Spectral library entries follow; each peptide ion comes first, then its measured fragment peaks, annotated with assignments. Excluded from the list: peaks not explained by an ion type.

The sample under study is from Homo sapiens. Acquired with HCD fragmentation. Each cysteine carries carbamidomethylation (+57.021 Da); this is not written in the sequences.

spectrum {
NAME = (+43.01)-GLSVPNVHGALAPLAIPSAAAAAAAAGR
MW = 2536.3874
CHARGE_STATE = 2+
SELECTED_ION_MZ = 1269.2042
#Peak m/z|Abund|Ion
212.103|10.55|internal PN
214.119|5.06|b2
266.126|5.32|internal HGA
283.140|26.42|b3-H2O
301.151|11.30|b3
311.171|19.12|internal VPN
374.215|5.14|y4
379.210|4.01|internal HGAL
382.208|15.86|b4-H2O
400.220|5.79|b4
448.229|12.65|internal PNVH
505.252|5.42|internal PNVHG
576.288|12.90|internal PNVHGA
611.315|3.46|b6
710.388|5.22|b7
729.400|4.11|y9
847.443|6.38|b8
904.464|4.55|b9
914.514|5.94|y21^2
967.493|4.91|y12-NH3
975.502|5.26|b10
984.521|54.98|y12
1069.594|21.06|y24^2
1071.561|3.45|b11-NH3
1088.592|10.91|b11
1097.605|7.59|y13
1142.596|6.83|b12-NH3
1159.628|12.65|b12
1168.647|9.99|y14
1281.727|4.20|y15
1361.765|3.91|y16-NH3
1378.779|100.00|y16
1449.820|36.57|y17
1553.887|4.25|b16
1562.902|19.32|y18
1633.946|10.17|y19
1690.959|45.41|y20
1828.024|24.04|y21
}
Probability correct: 99%